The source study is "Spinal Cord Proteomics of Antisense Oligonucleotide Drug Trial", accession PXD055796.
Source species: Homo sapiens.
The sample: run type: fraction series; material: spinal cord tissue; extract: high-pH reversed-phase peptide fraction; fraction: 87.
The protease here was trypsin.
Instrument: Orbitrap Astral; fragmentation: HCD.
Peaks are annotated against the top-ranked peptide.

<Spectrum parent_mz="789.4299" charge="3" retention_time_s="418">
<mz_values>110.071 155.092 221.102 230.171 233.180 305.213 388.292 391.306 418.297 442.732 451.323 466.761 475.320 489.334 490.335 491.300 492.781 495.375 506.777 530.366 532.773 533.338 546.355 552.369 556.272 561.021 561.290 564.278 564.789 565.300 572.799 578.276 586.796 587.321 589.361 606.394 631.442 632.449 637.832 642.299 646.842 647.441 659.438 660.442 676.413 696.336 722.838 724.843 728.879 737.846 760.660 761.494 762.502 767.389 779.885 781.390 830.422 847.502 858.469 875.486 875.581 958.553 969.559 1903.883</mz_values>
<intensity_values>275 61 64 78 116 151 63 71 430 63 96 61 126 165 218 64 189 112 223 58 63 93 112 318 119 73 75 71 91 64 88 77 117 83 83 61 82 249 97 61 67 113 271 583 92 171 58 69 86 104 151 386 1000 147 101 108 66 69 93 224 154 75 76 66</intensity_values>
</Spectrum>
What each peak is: 451.32 -> y1 +K(tmtpro), 552.37 -> y2 +T, 762.50 -> y4 +PI, 875.58 -> y5 +I, 475.32 -> b2 +(tmtpro)-VA, 589.36 -> b3 +N, 875.49 -> b5 +R(cit)E, 506.78 -> b6++ +H, 586.80 -> b7++ +C(cam), 647.44 -> y3-H2O, 858.47 -> b5-NH3, 578.28 -> b7-NH3++, 737.85 -> b10-NH3++, 110.07 -> Imm-H, 305.21 -> tag ion
Rank 1: (tmtpro)-VANR(cit)EHC(cam)FDGIPITK(tmtpro) (medium, 80%); else (tmtpro)-VAN(deam)REHC(cam)FDGIPITK(tmtpro) (very low, 5%)
Same sequence; the site is what is uncertain.